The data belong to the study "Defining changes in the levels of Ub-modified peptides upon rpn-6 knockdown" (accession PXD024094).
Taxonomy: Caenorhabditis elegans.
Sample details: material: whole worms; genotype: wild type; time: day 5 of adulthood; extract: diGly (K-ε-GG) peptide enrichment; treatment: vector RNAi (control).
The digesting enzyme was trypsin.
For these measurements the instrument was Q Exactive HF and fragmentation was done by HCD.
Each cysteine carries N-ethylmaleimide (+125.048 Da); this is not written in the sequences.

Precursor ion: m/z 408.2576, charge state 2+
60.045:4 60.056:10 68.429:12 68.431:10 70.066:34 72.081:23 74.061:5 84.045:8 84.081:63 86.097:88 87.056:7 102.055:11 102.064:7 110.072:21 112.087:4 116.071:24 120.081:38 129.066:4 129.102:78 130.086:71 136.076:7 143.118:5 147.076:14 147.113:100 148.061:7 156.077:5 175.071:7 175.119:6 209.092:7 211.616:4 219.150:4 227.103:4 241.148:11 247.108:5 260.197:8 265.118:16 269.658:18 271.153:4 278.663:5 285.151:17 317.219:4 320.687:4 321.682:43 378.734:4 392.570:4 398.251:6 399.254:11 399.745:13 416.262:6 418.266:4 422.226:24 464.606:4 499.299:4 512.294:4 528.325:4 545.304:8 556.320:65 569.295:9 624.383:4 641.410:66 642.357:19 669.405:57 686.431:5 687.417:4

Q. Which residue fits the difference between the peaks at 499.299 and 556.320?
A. The residue mass of glycine (G) is 57.021, which matches the gap of 57.021.

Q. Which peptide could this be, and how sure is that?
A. RIQTGIK
Est. probability: 85%

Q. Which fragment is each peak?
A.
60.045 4 ?
60.056 10 ?
68.429 12 ?
68.431 10 ?
70.066 34 ?
72.081 23 ?
74.061 5 imm(T)
84.045 8 imm(Q-NH3)
84.081 63 imm(K-NH3)
86.097 88 imm(L/I)
87.056 7 ?
102.055 11 ?
102.064 7 ?
110.072 21 ?
112.087 4 imm(R-NH3)
116.071 24 ?
120.081 38 ?
129.066 4 ?
129.102 78 y1-H2O
130.086 71 y1-NH3
136.076 7 ?
143.118 5 ?
147.076 14 ?
147.113 100 y1
148.061 7 ?
156.077 5 ?
175.071 7 ?
175.119 6 ?
209.092 7 ?
211.616 4 ?
219.150 4 ?
227.103 4 ?
241.148 11 b4-H2O++
247.108 5 ?
260.197 8 y2
265.118 16 ?
269.658 18 b5-H2O++
271.153 4 ?
278.663 5 b5++
285.151 17 ?
317.219 4 y3
320.687 4 ?
321.682 43 ?
378.734 4 ?
392.570 4 ?
398.251 6 b3
399.254 11 precursor-H2O++
399.745 13 precursor-NH3++
416.262 6 ?
418.266 4 y4
422.226 24 ?
464.606 4 ?
499.299 4 b4
512.294 4 ?
528.325 4 a5
545.304 8 ?
556.320 65 b5
569.295 9 ?
624.383 4 ?
641.410 66 a6
642.357 19 ?
669.405 57 b6
686.431 5 ?
687.417 4 ?

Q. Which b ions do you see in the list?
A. b3, b4, b5 and b6.

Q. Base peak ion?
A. The peak at m/z 147.113 is assigned to y1, which represents the last residue (K), charge 1+.